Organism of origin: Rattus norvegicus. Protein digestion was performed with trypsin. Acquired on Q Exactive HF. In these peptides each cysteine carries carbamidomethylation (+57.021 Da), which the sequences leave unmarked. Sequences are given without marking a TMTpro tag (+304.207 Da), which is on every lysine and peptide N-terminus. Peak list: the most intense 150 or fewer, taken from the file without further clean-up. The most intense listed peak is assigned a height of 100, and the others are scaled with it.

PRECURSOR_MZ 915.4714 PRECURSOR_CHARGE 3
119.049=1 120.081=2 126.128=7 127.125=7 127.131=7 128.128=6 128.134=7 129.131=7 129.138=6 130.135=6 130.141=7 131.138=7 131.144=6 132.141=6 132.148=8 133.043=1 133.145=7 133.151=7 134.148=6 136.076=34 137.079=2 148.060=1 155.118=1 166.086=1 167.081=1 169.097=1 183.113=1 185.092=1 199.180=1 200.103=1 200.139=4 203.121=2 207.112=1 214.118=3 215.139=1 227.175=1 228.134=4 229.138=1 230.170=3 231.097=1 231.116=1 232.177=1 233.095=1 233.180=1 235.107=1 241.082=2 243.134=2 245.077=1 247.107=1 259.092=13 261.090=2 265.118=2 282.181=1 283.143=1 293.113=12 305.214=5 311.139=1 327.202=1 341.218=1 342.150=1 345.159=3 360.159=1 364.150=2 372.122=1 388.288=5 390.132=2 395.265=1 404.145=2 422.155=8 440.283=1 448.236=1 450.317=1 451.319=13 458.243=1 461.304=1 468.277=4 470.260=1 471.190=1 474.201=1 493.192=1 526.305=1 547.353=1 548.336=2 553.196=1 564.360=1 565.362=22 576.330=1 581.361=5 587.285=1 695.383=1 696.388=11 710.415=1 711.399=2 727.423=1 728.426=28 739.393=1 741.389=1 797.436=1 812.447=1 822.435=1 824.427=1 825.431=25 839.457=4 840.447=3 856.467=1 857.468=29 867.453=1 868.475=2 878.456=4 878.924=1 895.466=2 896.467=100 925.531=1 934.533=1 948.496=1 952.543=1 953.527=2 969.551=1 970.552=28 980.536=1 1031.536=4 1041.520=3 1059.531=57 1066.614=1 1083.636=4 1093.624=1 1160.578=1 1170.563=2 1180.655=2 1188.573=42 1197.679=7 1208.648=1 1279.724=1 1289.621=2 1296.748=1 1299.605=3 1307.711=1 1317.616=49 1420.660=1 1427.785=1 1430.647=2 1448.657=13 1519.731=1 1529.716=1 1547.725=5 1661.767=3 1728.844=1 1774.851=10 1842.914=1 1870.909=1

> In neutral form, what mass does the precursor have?
Neutral mass: 2743.392 Da; formula: (m/z − 1.00728) × 3.

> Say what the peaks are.
451.319 (y1), 565.362 (y2), 728.426 (y3), 857.468 (y4), 970.552 (y5), 1083.636 (y6), 1197.679 (y7), 1296.748 (y8), 1427.785 (y9), 468.277 (b1), 581.361 (b2), 696.388 (b3), 825.431 (b4), 896.467 (b5), 1059.531 (b6), 1188.573 (b7), 1317.616 (b8), 1448.657 (b9), 1547.725 (b10), 1661.767 (b11), 1774.851 (b12), 547.353 (y2-18), 548.336 (y2-17), 710.415 (y3-18), 711.399 (y3-17), 839.457 (y4-18), 840.447 (y4-17), 952.543 (y5-18), 953.527 (y5-17), 1066.614 (y6-17), 1180.655 (y7-17), 1279.724 (y8-17), 878.456 (b5-18), 1041.520 (b6-18), 1170.563 (b7-18), 1299.605 (b8-18), 1430.647 (b9-18), 1529.716 (b10-18), 1870.909 (b13-17), 440.283 (a1), 797.436 (a4), 868.475 (a5), 1031.536 (a6), 1160.578 (a7), 1289.621 (a8), 1420.660 (a9), 1519.731 (a10), 199.180 (internal II-28), 200.139 (internal NI-28), 203.121 (internal MV-28), 207.112 (internal AY-28), 214.118 (internal VN), 215.139 (internal IE-28), 227.175 (internal II), 228.134 (internal NI), 231.097 (internal EE-28), 231.116 (internal MV), 233.095 (internal EM-28), 235.107 (internal AY), 241.082 (internal EE-18), 243.134 (internal IE), 245.077 (internal DE), 259.092 (internal EE), 261.090 (internal EM), 265.118 (internal YE-28), 293.113 (internal YE), 327.202 (internal VNI), 341.218 (internal NII), 342.150 (internal EMV-18), 345.159 (internal MVN), 360.159 (internal EMV), 364.150 (internal EAY), 372.122 (internal EEM-18), 390.132 (internal EEM), 404.145 (internal YEE-18), 422.155 (internal YEE), 458.243 (internal MVNI), 470.260 (internal NIIE), 474.201 (internal EMVN), 493.192 (internal EAYE), 553.196 (internal YEEM), 136.076 (Y immonium), 305.214 (tag ion), 126.128 (reporter), 127.125 (reporter), 127.131 (reporter), 128.128 (reporter), 128.134 (reporter), 129.131 (reporter), 129.138 (reporter), 130.135 (reporter), 130.141 (reporter), 131.138 (reporter), 131.144 (reporter), 132.141 (reporter), 132.148 (reporter), 133.145 (reporter), 133.151 (reporter), 134.148 (reporter), 137.079 (Y immonium 13C), 229.138 (internal NI 13C)

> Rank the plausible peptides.
YLDEAYEEMVNIIEYNK [0.99]

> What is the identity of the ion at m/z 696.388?
m/z 696.388 corresponds to b3, i.e. the first 3 residues (YLD), charge 1+.

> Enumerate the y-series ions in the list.
y1, y2, y3, y4, y5, y6, y7, y8 and y9.